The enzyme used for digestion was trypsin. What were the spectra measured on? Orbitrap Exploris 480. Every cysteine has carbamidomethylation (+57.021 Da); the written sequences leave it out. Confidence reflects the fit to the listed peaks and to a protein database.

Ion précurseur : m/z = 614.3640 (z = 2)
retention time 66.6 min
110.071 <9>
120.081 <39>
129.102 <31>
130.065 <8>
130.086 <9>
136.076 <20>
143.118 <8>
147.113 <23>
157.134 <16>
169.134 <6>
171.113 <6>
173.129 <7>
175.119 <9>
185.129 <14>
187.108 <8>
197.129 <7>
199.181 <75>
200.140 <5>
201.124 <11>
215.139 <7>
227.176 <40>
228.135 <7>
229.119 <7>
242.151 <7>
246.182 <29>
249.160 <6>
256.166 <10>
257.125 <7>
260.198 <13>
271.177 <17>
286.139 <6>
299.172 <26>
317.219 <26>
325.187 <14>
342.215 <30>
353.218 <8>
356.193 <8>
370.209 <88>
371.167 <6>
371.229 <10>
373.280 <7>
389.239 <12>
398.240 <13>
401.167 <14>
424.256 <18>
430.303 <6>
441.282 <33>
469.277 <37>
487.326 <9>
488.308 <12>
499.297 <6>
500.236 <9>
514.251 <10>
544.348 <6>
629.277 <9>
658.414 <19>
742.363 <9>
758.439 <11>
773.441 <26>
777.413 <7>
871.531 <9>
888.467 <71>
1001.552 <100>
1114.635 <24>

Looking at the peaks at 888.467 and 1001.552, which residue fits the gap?
The residue matching the gap of 113.085 is leucine or isoleucine (L/I), residue mass 113.084.

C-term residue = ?
It is lysine (K).

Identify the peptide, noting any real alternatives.
ILIDDGLVELK 99%

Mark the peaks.
129.102 (y1-H2O), 130.086 (y1-NH3), 147.113 (y1), 199.181 (a2), 227.176 (b2), 260.198 (y2), 286.139 (int(DGL)), 371.229 (y3-H2O), 389.239 (y3), 401.167 (int(IDDG)), 488.308 (y4), 658.414 (y6), 773.441 (y7), 888.467 (y8), 1001.552 (y9), 1114.635 (y10)
Likely also present: ALAVLEQAGLIK/2 at m/z 613.38, with 185.129 (b2), 256.166 (b3), 373.280 (y3), 430.303 (y4), 758.439 (y7), 871.531 (y8)